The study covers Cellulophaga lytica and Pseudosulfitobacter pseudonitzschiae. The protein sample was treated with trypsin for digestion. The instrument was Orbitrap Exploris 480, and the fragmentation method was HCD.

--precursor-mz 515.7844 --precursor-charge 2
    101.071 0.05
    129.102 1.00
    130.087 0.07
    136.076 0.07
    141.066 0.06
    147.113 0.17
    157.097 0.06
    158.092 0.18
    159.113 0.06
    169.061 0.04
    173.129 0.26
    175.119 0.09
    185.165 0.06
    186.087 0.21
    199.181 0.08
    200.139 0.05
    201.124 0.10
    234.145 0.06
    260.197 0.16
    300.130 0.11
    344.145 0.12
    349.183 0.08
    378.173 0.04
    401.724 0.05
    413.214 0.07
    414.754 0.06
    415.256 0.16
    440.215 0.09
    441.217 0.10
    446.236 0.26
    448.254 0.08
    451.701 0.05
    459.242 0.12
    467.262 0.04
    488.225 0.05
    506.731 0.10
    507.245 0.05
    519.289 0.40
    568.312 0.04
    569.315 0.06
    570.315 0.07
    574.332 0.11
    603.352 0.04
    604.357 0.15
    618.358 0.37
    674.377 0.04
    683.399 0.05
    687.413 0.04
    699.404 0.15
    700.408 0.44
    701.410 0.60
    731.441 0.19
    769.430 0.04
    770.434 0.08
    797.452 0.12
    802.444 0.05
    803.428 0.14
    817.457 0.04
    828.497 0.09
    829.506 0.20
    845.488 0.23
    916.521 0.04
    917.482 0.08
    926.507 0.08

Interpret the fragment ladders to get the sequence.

The neutral mass calculated from the precursor m/z 515.7844 and charge 2+ is 1029.554 Da.

y series (read from the C-terminus; start 19.018, water plus a proton):
y1 175.119: +156.101 = R
y3 349.183: +174.064 = a mass that would fit A + C, or S + S
y4 448.254: +99.071 = V
y5 519.289: +71.035 = A
y6 618.358: +99.069 = V
y7 731.441: +113.083 = L/I
y8 845.488: +114.047 = N
y9 916.521: +71.033 = A
End of the y ladder to MH+: 114.04 = N

The b ladder begins at 1.007 (a proton) and is read from the N-terminus:
b2 186.087: +185.080 = a mass that would fit A + N, or G + Q
b3 300.130: +114.043 = N
b4 413.214: +113.084 = L/I

These steps get as far as NANLVAV[174.064 Da]R, leaving the gaps open. Mass does not tell L from I, so L stands for either.

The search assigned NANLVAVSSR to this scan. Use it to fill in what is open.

SS accounts for the 174.064 gap (calc. 174.064).
The whole peptide comes to 1029.557 Da, against 1029.554 measured.

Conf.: 90%
Peak annotations: 519.289 y(5) | 618.358 y(6) | 845.488 y(8) | 186.087 b(2) | 731.441 y(7) | 158.092 a(2) | 300.130 b(3) | 175.119 y(1) | 448.254 y(4) | 349.183 y(3) | 413.214 b(4) | 916.521 y(9) | 169.061 b(2)-NH3